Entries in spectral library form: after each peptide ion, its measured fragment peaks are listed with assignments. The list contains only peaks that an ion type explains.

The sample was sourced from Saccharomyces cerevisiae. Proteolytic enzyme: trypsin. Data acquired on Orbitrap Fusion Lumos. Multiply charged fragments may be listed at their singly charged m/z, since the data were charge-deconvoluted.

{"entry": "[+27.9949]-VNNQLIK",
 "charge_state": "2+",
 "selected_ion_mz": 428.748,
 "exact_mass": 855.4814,
 "mz": [224.1028, 242.1132, 260.1970, 338.1465, 356.1552, 356.1942, 373.2818, 466.2057, 467.1899, 484.2155, 484.3138, 501.3408, 579.2888, 597.3006, 598.3595, 615.3836, 712.4016, 729.4274],
 "h": [294, 315, 919, 265, 501, 405, 450, 999, 508, 500, 292, 494, 272, 288, 359, 702, 408, 274],
 "ion": ["b2-H2O+", "b2+", "y2+", "b3-H2O+", "b3+", "NQL internal", "y3+", "b4-H2O+", "b4-NH3+", "b4+", "y4-NH3+", "y4+", "b5-H2O+", "b5+", "y5-NH3+", "y5+", "y6-NH3+", "y6+"]}
Estimated confidence: 0.85

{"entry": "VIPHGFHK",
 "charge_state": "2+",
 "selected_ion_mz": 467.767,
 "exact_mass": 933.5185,
 "mz": [185.1651, 195.0879, 207.1243, 213.1601, 235.1193, 266.1616, 284.1723, 285.1350, 292.1412, 342.1567, 418.2332, 431.2407, 439.2097, 470.2521, 479.2159, 488.2625, 576.2684, 625.3213, 722.3745],
 "h": [410, 11, 31, 70, 125, 52, 72, 21, 18, 55, 21, 24, 63, 51, 30, 204, 130, 292, 999],
 "ion": ["a2+", "HG internal", "PH-CO internal", "b2+", "PH internal", "y2-H2O+", "y2+", "FH internal", "PHG internal", "HGF internal", "y7++", "y3+", "PHGF internal", "y4-H2O+", "HGFH internal", "y4+", "PHGFH internal", "y5+", "y6+"]}
Estimated confidence: 0.99

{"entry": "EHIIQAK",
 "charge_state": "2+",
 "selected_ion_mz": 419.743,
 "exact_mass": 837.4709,
 "mz": [199.1808, 200.1033, 200.1398, 201.1237, 218.1503, 223.1558, 227.1758, 239.1143, 242.1504, 249.0987, 251.1506, 267.1094, 313.1876, 328.1987, 329.1828, 362.1833, 364.2356, 380.1939, 426.2719, 459.2933, 475.2671, 492.2939, 493.2785, 555.3511, 572.3775, 603.3252, 621.3358, 674.3586, 709.4384, 838.4807],
 "h": [110, 48, 42, 24, 283, 82, 63, 81, 111, 999, 87, 557, 63, 184, 279, 383, 25, 265, 42, 477, 111, 78, 65, 15, 553, 71, 32, 16, 351, 35],
 "ion": ["II-CO internal", "QA internal", "y2-H2O+", "y2-NH3+", "y2+", "HI-CO internal", "II internal", "a2+", "IQ internal", "b2-H2O+", "HI internal", "b2+", "IQA internal", "y3-H2O+", "y3-NH3+", "b3-H2O+", "HII internal", "b3+", "IIQA internal", "y4+", "b4-H2O+", "HIIQ internal", "b4+", "y5-NH3+", "y5+", "b5-H2O+", "b5+", "b6-H2O+", "y6+", "precursor+"]}
Estimated confidence: 0.99